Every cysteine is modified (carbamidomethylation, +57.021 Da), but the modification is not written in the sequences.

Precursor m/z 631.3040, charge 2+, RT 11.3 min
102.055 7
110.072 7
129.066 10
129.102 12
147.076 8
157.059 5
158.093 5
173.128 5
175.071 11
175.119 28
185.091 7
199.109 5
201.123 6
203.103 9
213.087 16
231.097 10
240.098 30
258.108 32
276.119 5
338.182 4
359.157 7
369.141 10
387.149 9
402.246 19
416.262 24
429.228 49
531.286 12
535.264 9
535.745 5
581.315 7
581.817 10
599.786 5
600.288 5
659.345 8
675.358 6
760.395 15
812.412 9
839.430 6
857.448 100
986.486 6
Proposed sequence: SSTEPTQEGAVR
Conf.: confident
Also possible: none close
Modified residues: none; Precursor mass error: -0.9 ppm; Explained intensity: 72%; Observed mass: 1260.593 Da; Order not fixed by the main ion series: G9-V11
Peak labels: Imm-E 102.055 | GA internal 129.066 | a2 147.076 | b2-H2O 157.059 | y1-NH3 158.093 | b2 175.071 | y1 175.119 | PT internal 199.109 | TE-CO internal 203.103 | TE-H2O internal 213.087 | TE internal 231.097 | b3-H2O 258.108 | b3 276.119 | TQE internal 359.157 | b4-H2O 387.149 | y4 402.246 | y8++ 429.228 | y5 531.286 | y10-H2O++ 535.264 | y6 659.345 | y7 760.395 | y8-H2O 839.430 | y8 857.448 | y9 986.486

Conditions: Taxonomy: Salmo salar. Experimental condition: material: blood serum. The proteins underwent trypsin digestion. Fragmentation by HCD; spectra measured on Q Exactive.